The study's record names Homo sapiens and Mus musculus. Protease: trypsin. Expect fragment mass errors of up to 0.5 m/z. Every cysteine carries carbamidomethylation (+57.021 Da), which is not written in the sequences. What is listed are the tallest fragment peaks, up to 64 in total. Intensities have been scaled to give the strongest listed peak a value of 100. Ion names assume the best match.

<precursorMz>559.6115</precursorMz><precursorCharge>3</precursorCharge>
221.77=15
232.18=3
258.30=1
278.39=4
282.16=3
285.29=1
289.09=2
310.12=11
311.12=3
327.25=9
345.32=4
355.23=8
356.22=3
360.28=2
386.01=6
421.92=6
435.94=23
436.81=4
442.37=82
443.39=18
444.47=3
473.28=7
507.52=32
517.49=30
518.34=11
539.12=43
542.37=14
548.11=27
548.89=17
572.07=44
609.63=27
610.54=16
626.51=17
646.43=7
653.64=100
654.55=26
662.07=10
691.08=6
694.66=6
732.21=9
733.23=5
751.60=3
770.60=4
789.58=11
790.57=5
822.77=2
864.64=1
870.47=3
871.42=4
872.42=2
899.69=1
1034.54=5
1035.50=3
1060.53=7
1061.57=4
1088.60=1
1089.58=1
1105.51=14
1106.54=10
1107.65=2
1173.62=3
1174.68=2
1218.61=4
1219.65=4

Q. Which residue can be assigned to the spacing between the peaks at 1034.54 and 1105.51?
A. With a residue mass of 71.04, alanine (A) matches the gap of 70.97.

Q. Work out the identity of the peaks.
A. {"y(2)": 232.18, "y(9)^3": 310.12, "b(5)^2": 327.25, "y(5)": 572.07, "b(6)-H2O": 732.21, "b(9)": 1034.54, "b(9) M+1": 1035.50, "b(10)": 1105.51, "b(10) M+1": 1106.54}

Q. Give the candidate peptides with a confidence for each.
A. (-17.03)-QCPQRPRAGAWPGGR
Conf.: almost certain

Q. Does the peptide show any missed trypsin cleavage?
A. 1, located after R7.

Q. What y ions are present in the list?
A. y2, y5 and y9.

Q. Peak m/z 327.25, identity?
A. Peak at m/z 327.25, assigned b(5)^2: the first 5 residues (QCPQR), charge 2+.

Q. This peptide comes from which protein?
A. Uncharacterized protein (4930581F22Rik, Q9D2E5, Mus musculus), residues 45 to 59.